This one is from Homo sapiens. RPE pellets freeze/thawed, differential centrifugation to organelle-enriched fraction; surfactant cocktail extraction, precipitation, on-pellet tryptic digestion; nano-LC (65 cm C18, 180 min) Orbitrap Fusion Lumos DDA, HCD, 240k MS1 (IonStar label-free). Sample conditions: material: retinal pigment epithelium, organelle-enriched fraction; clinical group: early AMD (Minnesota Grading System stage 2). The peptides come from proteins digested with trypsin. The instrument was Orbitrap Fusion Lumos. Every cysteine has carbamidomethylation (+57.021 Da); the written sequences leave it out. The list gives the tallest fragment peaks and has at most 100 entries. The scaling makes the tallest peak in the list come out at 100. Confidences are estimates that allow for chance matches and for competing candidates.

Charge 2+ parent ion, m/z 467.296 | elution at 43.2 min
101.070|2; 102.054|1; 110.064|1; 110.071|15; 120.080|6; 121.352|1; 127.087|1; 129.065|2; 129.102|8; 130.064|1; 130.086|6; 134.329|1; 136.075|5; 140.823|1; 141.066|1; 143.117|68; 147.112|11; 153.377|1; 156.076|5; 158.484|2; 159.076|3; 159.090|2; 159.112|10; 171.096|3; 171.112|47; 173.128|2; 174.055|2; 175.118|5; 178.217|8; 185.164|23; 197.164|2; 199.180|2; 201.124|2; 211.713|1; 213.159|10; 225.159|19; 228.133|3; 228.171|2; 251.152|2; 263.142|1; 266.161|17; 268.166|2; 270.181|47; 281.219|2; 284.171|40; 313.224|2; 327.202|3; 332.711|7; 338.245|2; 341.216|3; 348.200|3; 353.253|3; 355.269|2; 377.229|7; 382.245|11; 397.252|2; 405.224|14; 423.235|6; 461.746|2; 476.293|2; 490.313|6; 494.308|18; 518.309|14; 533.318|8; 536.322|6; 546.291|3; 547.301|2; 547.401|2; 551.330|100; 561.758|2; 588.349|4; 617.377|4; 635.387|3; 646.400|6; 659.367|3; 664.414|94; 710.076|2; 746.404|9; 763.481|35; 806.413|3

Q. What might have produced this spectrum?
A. GLVLGPIHK (confidence 99%)

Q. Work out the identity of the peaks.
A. 110.071 Imm-H, 129.102 y1-H2O+, 130.086 y1-NH3+, 143.117 a2+, 147.112 y1+, 171.112 b2+, 185.164 int. LV-CO, 213.159 int. LV, 251.152 int. IH, 266.161 y2-H2O+, 268.166 int. LGP, 270.181 b3+, 284.171 y2+, 332.711 y6++, 348.200 int. PIH, 382.245 y7++, 397.252 y3+, 405.224 int. GPIH, 494.308 y4+, 551.330 y5+, 664.414 y6+, 763.481 y7+

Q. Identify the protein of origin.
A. Amino acid transporter heavy chain SLC3A2 (SLC3A2, P08195), residues 258 to 266.

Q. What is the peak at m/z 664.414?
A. Ion y6+ is the peak at m/z 664.414: the last 6 residues (LGPIHK), charge 1+.